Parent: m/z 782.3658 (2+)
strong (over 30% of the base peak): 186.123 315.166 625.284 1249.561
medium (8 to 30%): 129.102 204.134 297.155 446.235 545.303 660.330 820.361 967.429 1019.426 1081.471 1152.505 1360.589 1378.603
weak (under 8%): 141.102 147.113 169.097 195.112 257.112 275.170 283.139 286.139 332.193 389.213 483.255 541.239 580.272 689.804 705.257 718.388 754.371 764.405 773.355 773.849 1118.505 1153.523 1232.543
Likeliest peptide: GKEPANFC(+57.02)DVGGGAGK [0.99]
Calculated mass: 1562.7147 Da; Mass error: +1.5 ppm; Explained intensity: 93%; Backbone bonds with an ion: 14 of 15; Neutral mass: 1562.717 Da; Specificity: one end was not made by the enzyme
Assignments: 147.113 y1 | 204.134 y2 | 275.170 y3 | 332.193 y4 | 389.213 y5 | 446.235 y6 | 545.303 y7 | 660.330 y8 | 820.361 y9 | 967.429 y10 | 1081.471 y11 | 541.239 y11 2+ | 1152.505 y12 | 1249.561 y13 | 625.284 y13 2+ | 1378.603 y14 | 689.804 y14 2+ | 186.123 b2 | 315.166 b3 | 483.255 b5 | 1019.426 b9 | 1232.543 b12 | 1360.589 b14 | 129.102 y1-H2O | 169.097 b2-NH3 | 297.155 b3-H2O | 580.272 b6-NH3 | 773.355 precursor-H2O 2+ | 773.849 precursor-NH3 2+ | 283.139 internal-PAN

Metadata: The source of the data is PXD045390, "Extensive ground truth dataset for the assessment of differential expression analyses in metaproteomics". Protease for the digest: trypsin. Instrument: Orbitrap Exploris 480; fragmentation: HCD.